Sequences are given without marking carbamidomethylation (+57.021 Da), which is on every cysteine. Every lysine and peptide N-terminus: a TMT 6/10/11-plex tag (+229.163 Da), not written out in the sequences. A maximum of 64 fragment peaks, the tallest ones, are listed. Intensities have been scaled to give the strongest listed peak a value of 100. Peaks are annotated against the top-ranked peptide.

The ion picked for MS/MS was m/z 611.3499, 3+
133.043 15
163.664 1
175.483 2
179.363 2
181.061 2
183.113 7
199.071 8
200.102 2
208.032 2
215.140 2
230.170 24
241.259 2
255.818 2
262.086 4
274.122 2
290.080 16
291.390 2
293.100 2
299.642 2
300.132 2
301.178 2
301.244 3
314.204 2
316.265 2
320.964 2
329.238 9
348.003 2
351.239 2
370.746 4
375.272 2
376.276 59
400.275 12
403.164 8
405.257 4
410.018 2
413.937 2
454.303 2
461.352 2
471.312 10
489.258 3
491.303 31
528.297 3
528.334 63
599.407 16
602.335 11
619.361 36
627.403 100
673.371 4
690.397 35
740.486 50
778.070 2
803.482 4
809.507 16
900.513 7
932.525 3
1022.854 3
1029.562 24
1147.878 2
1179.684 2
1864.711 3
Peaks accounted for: 376.28 [y1 +K] | 491.30 [y2 +D] | 619.36 [y3 +Q] | 690.40 [y4 +A] | 803.48 [y5 +L] | 932.53 [y6 +E] | 329.24 [b1 +V] | 400.28 [b2 +A] | 471.31 [b3 +A] | 528.33 [b4 +G] | 627.40 [b5 +V] | 740.49 [b6 +L] | 900.51 [b7 +C] | 1029.56 [b8 +E] | 602.34 [y3-NH3] | 301.18 [y3-H2O²⁺] | 673.37 [y4-NH3] | 301.24 [a1] | 599.41 [a5] | 200.10 [int. AQ] | 262.09 [int. CE-CO] | 274.12 [int. LC] | 290.08 [int. CE] | 403.16 [int. LCE] | 133.04 [immonium C(cam)] | 230.17 [whole tag]
Peptide call: VAAGVLCELAQDK
How sure: very high, 99%
Precursor mass error: -0.0 ppm
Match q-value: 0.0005
Measured neutral mass: 1831.028 Da
Residues whose order the peaks leave open: none

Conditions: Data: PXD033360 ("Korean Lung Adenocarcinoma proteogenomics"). Sample species: Homo sapiens. Recorded for this sample: material: lung tissue; clinical group: never-smoker lung adenocarcinoma without EGFR or ALK alteration; extract: tryptic peptides, high-pH reversed-phase fraction, global proteome; fraction: 2. The digestion used trypsin. Instrument: Q Exactive, HCD.